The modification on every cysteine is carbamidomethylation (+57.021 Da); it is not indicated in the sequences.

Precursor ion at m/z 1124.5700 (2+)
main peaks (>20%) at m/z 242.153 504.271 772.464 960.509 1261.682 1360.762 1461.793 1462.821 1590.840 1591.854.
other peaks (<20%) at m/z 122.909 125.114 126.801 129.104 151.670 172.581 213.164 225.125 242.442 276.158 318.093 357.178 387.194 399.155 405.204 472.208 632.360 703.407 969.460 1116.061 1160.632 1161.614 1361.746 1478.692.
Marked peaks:
- y2, 276.158
- y3, 405.204
- y4, 504.271
- y5, 632.360
- y6, 703.407
- y8, 960.509
- y10, 1160.632
- y11, 1261.682
- y12, 1360.762
- y13, 1461.793
- y14, 1590.840
- b2, 242.153
- b3, 357.178
- b4, 472.208
- y1-H2O, 129.104
- y3-H2O, 387.194
- b2-NH3, 225.125
- b9-H2O, 969.460
- prec-NH3^2+, 1116.061
- y14 isotope, 1591.854
Shortlist:
* LQDDSVETVTSIEQAKVEEK, probability 0.99
Precursor error: +6.1 ppm | Species: Homo sapiens | Measured neutral mass: 2247.125 Da | Stretches of unproven order: L1-Q2, S5-V6, S11-I12, E13-Q14, E19-K20

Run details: In terms of species, the sample is from Homo sapiens. Proteins were proteolysed with trypsin. Peptide fragmentation: HCD.